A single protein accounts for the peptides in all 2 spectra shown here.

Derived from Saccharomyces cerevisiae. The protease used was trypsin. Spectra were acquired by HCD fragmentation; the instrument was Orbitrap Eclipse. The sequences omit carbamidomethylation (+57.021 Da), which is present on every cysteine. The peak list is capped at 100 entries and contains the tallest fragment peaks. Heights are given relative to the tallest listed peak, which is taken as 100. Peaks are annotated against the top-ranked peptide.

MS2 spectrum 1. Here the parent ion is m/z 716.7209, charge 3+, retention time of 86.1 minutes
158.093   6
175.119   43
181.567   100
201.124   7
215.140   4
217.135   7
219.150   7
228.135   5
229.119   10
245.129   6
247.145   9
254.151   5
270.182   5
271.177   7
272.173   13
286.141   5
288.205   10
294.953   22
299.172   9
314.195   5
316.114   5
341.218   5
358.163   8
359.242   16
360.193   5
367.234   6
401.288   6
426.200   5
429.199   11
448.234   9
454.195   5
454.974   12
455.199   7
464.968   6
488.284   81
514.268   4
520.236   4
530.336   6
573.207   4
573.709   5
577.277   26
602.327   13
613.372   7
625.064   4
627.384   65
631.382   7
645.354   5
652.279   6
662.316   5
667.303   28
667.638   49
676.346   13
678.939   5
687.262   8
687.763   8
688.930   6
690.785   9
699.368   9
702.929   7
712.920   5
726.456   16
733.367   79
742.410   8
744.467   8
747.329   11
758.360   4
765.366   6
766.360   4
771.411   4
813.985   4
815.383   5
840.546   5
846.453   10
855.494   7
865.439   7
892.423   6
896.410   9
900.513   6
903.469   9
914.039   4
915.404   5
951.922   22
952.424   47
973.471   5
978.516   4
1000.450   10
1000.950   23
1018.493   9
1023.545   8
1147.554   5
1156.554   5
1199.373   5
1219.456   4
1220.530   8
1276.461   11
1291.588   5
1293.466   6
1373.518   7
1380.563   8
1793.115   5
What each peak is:
ion	m/z
y1+ +R	175.119
y2+ +L	288.205
y3+ +C	448.234
y4+ +E	577.277
y5+ +V	676.346
y6+ +G	733.367
y7+ +L	846.453
y8+ +G	903.469
y9+ +D	1018.493
y12+ +GSE	1291.588
b2+ +FV	247.145
b4+ +IK(+42.01)	530.336
b5+ +T	631.382
b6+ +I	744.467
y1-NH3+	158.093
y2-NH3+	271.177
b5-H2O+	613.372
b6-H2O+	726.456
b18-H2O++	978.516
a2+	219.150
int. GLG	228.135
int. LGV	270.182
int. DGL	286.141
Best match: FVIK(+42.01)TIIGSEDGLGVECLR
Assignment confidence: very strong, 99%

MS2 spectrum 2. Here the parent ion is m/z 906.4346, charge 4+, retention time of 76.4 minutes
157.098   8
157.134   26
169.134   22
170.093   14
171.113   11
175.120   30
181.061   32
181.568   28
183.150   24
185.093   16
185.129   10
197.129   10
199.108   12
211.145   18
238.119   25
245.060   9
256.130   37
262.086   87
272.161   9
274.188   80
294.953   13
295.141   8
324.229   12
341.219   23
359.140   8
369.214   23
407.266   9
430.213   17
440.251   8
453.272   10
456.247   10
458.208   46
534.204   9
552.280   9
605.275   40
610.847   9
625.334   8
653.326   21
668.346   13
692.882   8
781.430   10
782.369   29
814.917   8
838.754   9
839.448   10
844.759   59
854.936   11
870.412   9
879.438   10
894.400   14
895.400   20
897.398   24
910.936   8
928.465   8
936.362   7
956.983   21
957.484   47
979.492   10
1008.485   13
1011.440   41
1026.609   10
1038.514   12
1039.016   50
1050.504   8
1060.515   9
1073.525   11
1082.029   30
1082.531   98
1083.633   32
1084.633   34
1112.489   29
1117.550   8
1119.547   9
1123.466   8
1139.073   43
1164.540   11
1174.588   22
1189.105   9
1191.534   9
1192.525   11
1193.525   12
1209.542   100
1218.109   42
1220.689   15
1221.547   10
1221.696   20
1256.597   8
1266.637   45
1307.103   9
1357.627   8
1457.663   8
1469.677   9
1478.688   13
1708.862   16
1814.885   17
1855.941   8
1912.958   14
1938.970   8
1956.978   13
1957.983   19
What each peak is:
ion	m/z
y1+ +R	175.120
y2+ +V	274.188
y4+ +YD	552.280
y5+ +T	653.326
y6+ +E	782.369
y7+ +D	897.398
y8+ +N	1011.440
y9+ +T	1112.489
y10+ +P	1209.542
y10++	605.275
y12+ +FT	1457.663
y20++	1221.547
b2+ +NM(+15.99)	262.086
b3+ +P	359.140
b4+ +V	458.208
b6+ +PI	668.346
b7+ +L	781.430
y10-H2O+	1191.534
y10-NH3+	1192.525
y24-NH3++	1469.677
b2-NH3+	245.060
b3-CH4SO+	295.141
a4+	430.213
int. PIL	324.229
int. PVPI	407.266
int. PILE	453.272
y10-NH3+ isotope	1193.525
Best match: NM(+15.99)PVPILETK(+42.01)DTWDRPVDFTPTNDETYDVR
Assignment confidence: very strong, 99%

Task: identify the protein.
Acetyl-CoA carboxylase (ACC1, Q00955).